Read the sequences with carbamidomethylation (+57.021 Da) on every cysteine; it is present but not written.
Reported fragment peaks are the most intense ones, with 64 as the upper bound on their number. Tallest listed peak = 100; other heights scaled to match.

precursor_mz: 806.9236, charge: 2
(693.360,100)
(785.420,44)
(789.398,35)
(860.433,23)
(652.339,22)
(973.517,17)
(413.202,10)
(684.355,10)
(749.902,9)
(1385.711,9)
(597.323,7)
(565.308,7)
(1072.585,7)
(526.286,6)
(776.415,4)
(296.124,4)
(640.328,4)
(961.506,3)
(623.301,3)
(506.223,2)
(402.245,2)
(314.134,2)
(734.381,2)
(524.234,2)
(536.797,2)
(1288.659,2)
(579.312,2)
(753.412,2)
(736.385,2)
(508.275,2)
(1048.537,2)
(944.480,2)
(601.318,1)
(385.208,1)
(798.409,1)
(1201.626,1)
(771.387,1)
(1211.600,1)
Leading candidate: [+43.0058]-AIPSEVLAHSYNLR
Probability correct: 0.75
Observed mass: 1611.833 Da
Assigned peaks:
296.12 internal-PSE-H2O
314.13 internal-PSE
402.25 y3
413.20 internal-PSEV
526.29 internal-PSEVL
536.80 y9^2+
565.31 y4
597.32 internal-PSEVLA
601.32 y10^2+
640.33 b6
652.34 y5
684.36 y12-H2O^2+
693.36 y12^2+
749.90 y13^2+
753.41 b7
771.39 y6-H2O
789.40 y6
798.41 p-NH3^2+
860.43 y7
961.51 b9
973.52 y8
1048.54 b10
1072.59 y9
1201.63 y10
1211.60 b11
1288.66 y11
1385.71 y12

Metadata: The proteins had been digested by trypsin. Spectra were recorded on LTQ Orbitrap using CID fragmentation.